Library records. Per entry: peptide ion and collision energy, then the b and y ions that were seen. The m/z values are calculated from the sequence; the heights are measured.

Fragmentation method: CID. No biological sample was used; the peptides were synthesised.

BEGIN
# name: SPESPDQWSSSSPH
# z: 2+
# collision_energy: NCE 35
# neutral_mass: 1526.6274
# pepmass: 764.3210
253.130 | 8 [y2]; 314.135 | 12 [b3]; 340.162 | 5 [y3]; 401.167 | 16 [b4]; 427.194 | 6 [y4]; 458.201 | 1 [y8(2+)]; 498.219 | 2 [b5]; 514.226 | 13 [y5]; 564.241 | 18 [y10(2+)]; 601.258 | 40 [y6];
607.757 | 15 [y11(2+)]; 613.246 | 11 [b6]; 672.279 | 12 [y12(2+)]; 720.805 | 29 [y13(2+)]; 741.305 | 16 [b7]; 787.337 | 27 [y7]; 915.396 | 11 [y8]; 927.384 | 13 [b8]; 1014.416 | 9 [b9]; 1030.422 | 8 [y9];
1101.448 | 4 [b10]; 1127.475 | 100 [y10]; 1188.480 | 4 [b11]; 1214.507 | 43 [y11]; 1275.512 | 8 [b12]; 1343.550 | 6 [y12]; 1372.565 | 1 [b13]
END

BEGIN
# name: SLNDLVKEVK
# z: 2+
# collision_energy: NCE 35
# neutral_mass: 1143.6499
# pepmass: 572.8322
201.123 | 11 [b2]; 246.181 | 52 [y2]; 315.166 | 3 [b3]; 358.239 | 5 [y6(2+)]; 375.224 | 13 [y3]; 415.753 | 2 [y7(2+)]; 430.193 | 17 [b4]; 450.245 | 1 [b8(2+)]; 472.774 | 79 [y8(2+)]; 499.779 | 1 [b9(2+)];
503.319 | 35 [y4]; 529.316 | 11 [y9(2+)]; 543.277 | 10 [b5]; 602.387 | 38 [y5]; 642.346 | 14 [b6]; 715.471 | 37 [y6]; 770.441 | 4 [b7]; 830.498 | 32 [y7]; 899.483 | 100 [b8]; 944.541 | 67 [y8];
998.552 | 34 [b9]
END

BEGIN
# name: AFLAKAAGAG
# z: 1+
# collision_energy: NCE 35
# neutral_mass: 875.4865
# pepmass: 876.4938
332.197 | 8 [b3]; 403.234 | 9 [b4]; 474.267 | 10 [y6]; 531.329 | 13 [b5]; 545.304 | 9 [y7]; 602.366 | 36 [b6]; 658.388 | 5 [y8]; 673.403 | 58 [b7]; 730.425 | 24 [b8]; 801.462 | 100 [b9]
END

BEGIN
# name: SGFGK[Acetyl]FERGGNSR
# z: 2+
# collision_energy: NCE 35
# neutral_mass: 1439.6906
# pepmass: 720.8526
262.151 | 8 [y2]; 292.129 | 10 [b3]; 323.673 | 14 [y6(2+)]; 333.666 | 14 [b6(2+)]; 349.151 | 6 [b4]; 376.194 | 3 [y3]; 388.194 | 5 [y7(2+)]; 398.187 | 4 [b7(2+)]; 433.215 | 13 [y4]; 461.728 | 9 [y8(2+)];
476.238 | 1 [b8(2+)]; 490.237 | 100 [y5]; 504.749 | 6 [b9(2+)]; 519.256 | 19 [b5]; 533.259 | 6 [b10(2+)]; 546.781 | 7 [y9(2+)]; 575.292 | 16 [y10(2+)]; 590.281 | 4 [b11(2+)]; 633.797 | 8 [b12(2+)]; 646.338 | 47 [y6];
648.826 | 38 [y11(2+)]; 666.325 | 20 [b6]; 677.337 | 11 [y12(2+)]; 775.381 | 6 [y7]; 795.367 | 22 [b7]; 922.449 | 9 [y8]; 951.468 | 49 [b8]; 1008.490 | 10 [b9]; 1065.511 | 16 [b10]; 1092.554 | 1 [y9];
1149.576 | 1 [y10]; 1179.554 | 26 [b11]; 1266.586 | 31 [b12]
END

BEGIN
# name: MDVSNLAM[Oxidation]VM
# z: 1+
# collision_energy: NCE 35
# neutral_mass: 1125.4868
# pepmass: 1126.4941
396.162 | 2 [y3]; 580.283 | 5 [y5]; 660.302 | 14 [b6]; 694.326 | 6 [y6]; 731.339 | 22 [b7]; 781.358 | 7 [y7]; 878.375 | 39 [b8]; 880.427 | 2 [y8]; 977.443 | 100 [b9]
END

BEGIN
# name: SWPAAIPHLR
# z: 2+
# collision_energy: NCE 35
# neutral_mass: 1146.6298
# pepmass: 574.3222
274.119 | 6 [b2]; 353.722 | 4 [y6(2+)]; 437.767 | 100 [y8(2+)]; 513.246 | 2 [b5]; 522.315 | 20 [y4]; 626.330 | 5 [b6]; 635.399 | 4 [y5]; 706.436 | 4 [y6]; 777.473 | 2 [y7]; 874.526 | 18 [y8]
END

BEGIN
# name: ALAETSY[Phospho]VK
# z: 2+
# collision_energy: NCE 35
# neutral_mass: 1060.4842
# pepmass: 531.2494
185.128 | 23 [b2]; 246.181 | 3 [y2]; 256.166 | 14 [b3]; 385.208 | 16 [b4]; 439.189 | 20 [y7(2+)]; 486.256 | 11 [b5]; 489.211 | 12 [y3]; 495.731 | 8 [y8(2+)]; 573.288 | 4 [b6]; 576.243 | 24 [y4];
677.291 | 53 [y5]; 806.333 | 32 [y6]; 816.318 | 3 [b7]; 877.370 | 100 [y7]; 915.386 | 5 [b8]
END

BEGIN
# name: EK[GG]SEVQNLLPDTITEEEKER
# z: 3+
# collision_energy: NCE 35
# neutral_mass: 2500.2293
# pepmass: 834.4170
372.188 | 2 [b2]; 432.257 | 3 [y3]; 459.220 | 1 [b3]; 460.720 | 3 [y7(2+)]; 465.220 | 1 [b7(2+)]; 517.262 | 1 [y8(2+)]; 521.762 | 1 [b8(2+)]; 561.299 | 2 [y4]; 567.786 | 7 [y9(2+)]; 625.299 | 1 [y10(2+)];
673.825 | 100 [y11(2+)]; 687.331 | 1 [b5]; 690.342 | 2 [y5]; 730.367 | 39 [y12(2+)]; 786.909 | 7 [y13(2+)]; 791.410 | 5 [b13(2+)]; 815.389 | 3 [b6]; 819.384 | 5 [y6]; 843.931 | 12 [y14(2+)]; 907.960 | 27 [y15(2+)];
920.432 | 7 [y7]; 929.432 | 1 [b7]; 957.494 | 26 [y16(2+)]; 1022.016 | 8 [y17(2+)]; 1033.516 | 1 [y8]; 1035.497 | 1 [b17(2+)]; 1042.516 | 2 [b8]; 1065.532 | 36 [y18(2+)]; 1134.564 | 2 [y9]; 1155.600 | 6 [b9];
1164.066 | 1 [b19(2+)]; 1346.643 | 21 [y11]; 1459.728 | 2 [y12]
END